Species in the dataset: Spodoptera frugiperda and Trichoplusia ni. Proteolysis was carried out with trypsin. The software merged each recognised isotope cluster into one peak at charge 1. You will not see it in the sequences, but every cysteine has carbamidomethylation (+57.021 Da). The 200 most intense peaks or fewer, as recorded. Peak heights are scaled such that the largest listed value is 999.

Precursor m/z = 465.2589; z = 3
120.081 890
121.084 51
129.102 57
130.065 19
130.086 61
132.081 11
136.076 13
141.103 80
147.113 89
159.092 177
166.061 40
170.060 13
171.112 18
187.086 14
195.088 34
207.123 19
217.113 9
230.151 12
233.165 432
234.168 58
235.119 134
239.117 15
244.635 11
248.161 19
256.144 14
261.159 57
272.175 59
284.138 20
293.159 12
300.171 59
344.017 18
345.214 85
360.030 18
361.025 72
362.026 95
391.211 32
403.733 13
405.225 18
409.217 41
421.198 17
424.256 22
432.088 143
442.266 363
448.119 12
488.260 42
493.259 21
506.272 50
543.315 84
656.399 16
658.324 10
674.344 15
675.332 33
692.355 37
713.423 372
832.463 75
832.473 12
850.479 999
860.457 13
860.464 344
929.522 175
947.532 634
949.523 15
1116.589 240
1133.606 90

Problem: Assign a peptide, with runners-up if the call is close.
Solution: FLWPHGITPPTK
Conf.: 99%
Competing matches: none close

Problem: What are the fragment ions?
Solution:
y1 147.113
y2 248.161
y3 345.214
y4 442.266
y5 543.315
y6 656.399
y7 713.423
y8 850.479
y9 947.532
y10 1133.606
b2 261.159
y1-H2O 129.102
y1-NH3 130.086
y2-H2O 230.151
y4-H2O 424.256
y8-H2O 832.463
y9-H2O 929.522
y10-NH3 1116.589
a2 233.165
internal-GI 171.112
internal-HG 195.088
internal-PH-CO 207.123
internal-PH 235.119
internal-WP-CO 256.144
internal-LW-CO 272.175
internal-WP 284.138
internal-LW 300.171
internal-PHGI 405.225
internal-HGIT 409.217
internal-WPH 421.198
internal-PHGIT 506.272
immonium F 120.081
immonium W 159.092
immonium F iso1 121.084
a2 iso1 234.168

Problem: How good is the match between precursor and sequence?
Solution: The m/z should be 465.2591 in theory, so the error is -0.4 ppm.

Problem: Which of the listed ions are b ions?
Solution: b2.

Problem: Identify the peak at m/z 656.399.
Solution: At m/z 656.399: y6, corresponding to the last 6 residues (ITPPTK), charge 1+.

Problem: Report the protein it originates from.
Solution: SFRICE_030782 (LOC118275449, A0A2H1X1V2, Spodoptera frugiperda), residues 127 to 138 (other genes whose proteins hold it: 1).